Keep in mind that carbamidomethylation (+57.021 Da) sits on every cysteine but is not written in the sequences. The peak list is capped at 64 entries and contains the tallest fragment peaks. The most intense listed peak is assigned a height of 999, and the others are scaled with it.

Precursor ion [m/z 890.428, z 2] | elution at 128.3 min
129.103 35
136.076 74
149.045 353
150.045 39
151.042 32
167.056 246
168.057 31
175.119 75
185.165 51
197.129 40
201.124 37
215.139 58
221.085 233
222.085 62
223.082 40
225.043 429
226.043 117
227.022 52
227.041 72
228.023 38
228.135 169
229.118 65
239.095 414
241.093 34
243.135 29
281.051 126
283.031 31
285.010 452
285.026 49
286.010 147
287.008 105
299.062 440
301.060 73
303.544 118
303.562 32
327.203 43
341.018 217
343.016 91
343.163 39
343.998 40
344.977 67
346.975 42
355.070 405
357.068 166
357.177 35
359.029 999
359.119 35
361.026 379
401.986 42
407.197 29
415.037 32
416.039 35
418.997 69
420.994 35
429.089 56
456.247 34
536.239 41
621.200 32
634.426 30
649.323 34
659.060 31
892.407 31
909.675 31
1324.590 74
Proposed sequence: LNVEVFADGADIEEMK (confidence 0.90)
Mods: none
Share of listed intensity explained: 6%
Bond coverage: 7 of 15
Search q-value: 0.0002
Precursor neutral mass: 1778.841 Da
Peak identities:
129.103 35 y1-H2O+
136.076 74 unassigned
149.045 353 unassigned
150.045 39 unassigned
151.042 32 unassigned
167.056 246 unassigned
168.057 31 unassigned
175.119 75 unassigned
185.165 51 unassigned
197.129 40 unassigned
201.124 37 unassigned
215.139 58 unassigned
221.085 233 unassigned
222.085 62 unassigned
223.082 40 unassigned
225.043 429 unassigned
226.043 117 unassigned
227.022 52 unassigned
227.041 72 unassigned
228.023 38 unassigned
228.135 169 b2+
229.118 65 unassigned
239.095 414 unassigned
241.093 34 unassigned
243.135 29 unassigned
281.051 126 unassigned
283.031 31 unassigned
285.010 452 unassigned
285.026 49 unassigned
286.010 147 unassigned
287.008 105 unassigned
299.062 440 unassigned
301.060 73 unassigned
303.544 118 unassigned
303.562 32 unassigned
327.203 43 b3+
341.018 217 unassigned
343.016 91 unassigned
343.163 39 unassigned
343.998 40 unassigned
344.977 67 unassigned
346.975 42 unassigned
355.070 405 unassigned
357.068 166 unassigned
357.177 35 unassigned
359.029 999 unassigned
359.119 35 unassigned
361.026 379 unassigned
401.986 42 unassigned
407.197 29 y3+
415.037 32 unassigned
416.039 35 unassigned
418.997 69 unassigned
420.994 35 unassigned
429.089 56 unassigned
456.247 34 b4+
536.239 41 y4+
621.200 32 unassigned
634.426 30 unassigned
649.323 34 y5+
659.060 31 unassigned
892.407 31 y8+
909.675 31 unassigned
1324.590 74 unassigned

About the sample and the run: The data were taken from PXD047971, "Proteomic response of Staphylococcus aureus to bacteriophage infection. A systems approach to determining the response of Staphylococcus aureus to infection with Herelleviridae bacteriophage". The sample was sourced from Staphylococcus aureus. Recorded for this sample: strain: SA191REV (sequence type 239); material: cells; medium: LB. Proteins were digested with trypsin. Mass spectrometer: Q Exactive HF.